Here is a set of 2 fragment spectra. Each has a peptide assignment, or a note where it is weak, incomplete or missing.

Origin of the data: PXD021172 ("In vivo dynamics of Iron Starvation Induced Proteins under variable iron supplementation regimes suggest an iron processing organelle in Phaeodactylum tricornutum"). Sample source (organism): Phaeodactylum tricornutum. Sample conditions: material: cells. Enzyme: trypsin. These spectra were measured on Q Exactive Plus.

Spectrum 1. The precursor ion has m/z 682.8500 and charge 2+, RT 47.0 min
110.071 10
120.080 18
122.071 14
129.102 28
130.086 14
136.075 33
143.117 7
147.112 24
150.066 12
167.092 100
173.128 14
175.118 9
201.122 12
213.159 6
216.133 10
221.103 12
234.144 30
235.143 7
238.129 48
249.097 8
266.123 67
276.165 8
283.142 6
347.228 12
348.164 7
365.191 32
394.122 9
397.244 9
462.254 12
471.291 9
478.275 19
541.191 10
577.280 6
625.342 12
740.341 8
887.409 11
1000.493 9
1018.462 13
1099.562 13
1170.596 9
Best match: [+57.0215]-HAVIFYDDLSK [uncertain]; alternatively H[+57.0215]AVIFYDDLSK [uncertain]
These differ only in where the modification sits.
Explained peaks under the best match: 167.09 = a1 | 266.12 = b2 | 238.13 = a2 | 136.08 = imm(Y) | 365.19 = b3 | 234.14 = y2 | 129.10 = y1-H2O | 147.11 = y1 | 478.28 = b4 | 120.08 = imm(F) | 130.09 = y1-NH3 | 173.13 = int. LS-CO | 1018.46 = b8 | 1099.56 = y9 | 625.34 = b5 | 201.12 = int. LS | 347.23 = y3 | 462.25 = y4 | 887.41 = y7 | 541.19 = int. FYDD | 110.07 = imm(H) | 216.13 = y2-H2O | 1000.49 = y8 | 394.12 = int. YDD | 1170.60 = y10 | 740.34 = y6 | 577.28 = y5 | 213.16 = int. VI

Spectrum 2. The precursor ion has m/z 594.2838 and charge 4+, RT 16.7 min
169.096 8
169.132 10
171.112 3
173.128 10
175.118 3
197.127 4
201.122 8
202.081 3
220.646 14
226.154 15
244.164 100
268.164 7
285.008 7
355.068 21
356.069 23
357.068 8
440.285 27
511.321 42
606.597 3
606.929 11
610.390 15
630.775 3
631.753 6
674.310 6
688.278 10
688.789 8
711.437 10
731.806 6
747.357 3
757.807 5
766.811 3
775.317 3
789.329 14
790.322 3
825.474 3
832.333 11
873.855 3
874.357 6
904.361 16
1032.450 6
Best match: LSSRDDDDKNNN[+0.9840]SSNTVAPVPK [favoured]; alternatively LSSRDDDDKNN[+0.9840]NSSNTVAPVPK [outside chance]; alternatively LSSRDDDDKN[+0.9840]NNSSNTVAPVPK [outside chance]
These differ only in where the modification sits.
Explained peaks under the best match: 244.16 = y2 | 511.32 = y5 | 440.29 = y4 | 904.36 = b8 | 610.39 = y6 | 226.15 = y2-H2O | 789.33 = b7 | 220.65 = y4 2+ | 832.33 = b15 2+ | 173.13 = a2 | 169.13 = int. PV-CO | 711.44 = y7 | 169.10 = int. AP | 201.12 = b2 | 268.16 = int. VAP | 874.36 = b16-NH3 2+ | 674.31 = b6 | 1032.45 = b9 | 731.81 = b13 2+ | 197.13 = int. PV | 202.08 = int. SN | 766.81 = b14-NH3 2+ | 630.78 = b11 2+ | 775.32 = b14 2+ | 825.47 = y8 | 171.11 = int. VA | 873.86 = b16-H2O 2+